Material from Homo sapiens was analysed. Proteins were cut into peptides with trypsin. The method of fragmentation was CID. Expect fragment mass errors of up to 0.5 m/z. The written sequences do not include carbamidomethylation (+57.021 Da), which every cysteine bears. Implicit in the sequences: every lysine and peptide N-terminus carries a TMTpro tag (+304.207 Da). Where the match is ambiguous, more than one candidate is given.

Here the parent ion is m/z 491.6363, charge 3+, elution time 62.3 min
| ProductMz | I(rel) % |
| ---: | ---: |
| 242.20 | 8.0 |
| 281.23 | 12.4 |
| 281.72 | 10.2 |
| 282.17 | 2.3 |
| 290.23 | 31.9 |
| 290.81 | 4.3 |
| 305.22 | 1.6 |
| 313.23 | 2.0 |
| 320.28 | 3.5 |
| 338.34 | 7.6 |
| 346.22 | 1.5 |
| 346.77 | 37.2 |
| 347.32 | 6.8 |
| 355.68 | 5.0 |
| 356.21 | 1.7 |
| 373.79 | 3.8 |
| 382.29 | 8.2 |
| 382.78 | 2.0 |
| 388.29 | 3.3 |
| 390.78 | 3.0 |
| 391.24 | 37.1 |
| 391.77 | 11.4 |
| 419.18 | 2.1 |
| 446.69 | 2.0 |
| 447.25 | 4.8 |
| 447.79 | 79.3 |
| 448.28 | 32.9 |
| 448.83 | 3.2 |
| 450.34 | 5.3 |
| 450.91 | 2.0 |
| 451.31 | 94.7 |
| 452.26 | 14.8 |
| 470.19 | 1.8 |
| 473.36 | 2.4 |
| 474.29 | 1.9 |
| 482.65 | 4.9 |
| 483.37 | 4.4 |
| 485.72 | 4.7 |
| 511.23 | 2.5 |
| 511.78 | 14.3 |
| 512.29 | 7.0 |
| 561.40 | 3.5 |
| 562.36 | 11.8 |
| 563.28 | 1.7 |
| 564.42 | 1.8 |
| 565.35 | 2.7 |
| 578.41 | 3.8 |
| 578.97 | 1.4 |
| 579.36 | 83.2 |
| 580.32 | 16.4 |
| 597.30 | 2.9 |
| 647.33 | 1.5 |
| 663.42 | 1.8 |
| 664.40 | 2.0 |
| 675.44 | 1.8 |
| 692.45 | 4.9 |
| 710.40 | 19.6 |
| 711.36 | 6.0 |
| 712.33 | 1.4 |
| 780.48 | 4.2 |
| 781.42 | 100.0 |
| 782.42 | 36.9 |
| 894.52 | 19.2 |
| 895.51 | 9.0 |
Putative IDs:
#1 EYLALQK: likely
Matched peaks:
- y2^2+, 290.23
- y3^2+, 346.77
- y4^2+ or b4-H2O^2+, 382.29
- b4^2+, 391.24
- b5^2+, 447.79
- y1, 451.31
- y1 13C, 452.26
- b6^2+, 511.78
- y2-H2O, 561.40
- y2-NH3, 562.36
- y2-NH3 13C, 563.28
- y2, 579.36
- y2 13C, 580.32
- b2, 597.30
- y3, 692.45
- b3, 710.40
- b3 13C, 711.36
- b4, 781.42
- b4 13C, 782.42
- b5, 894.52
- b5 13C, 895.51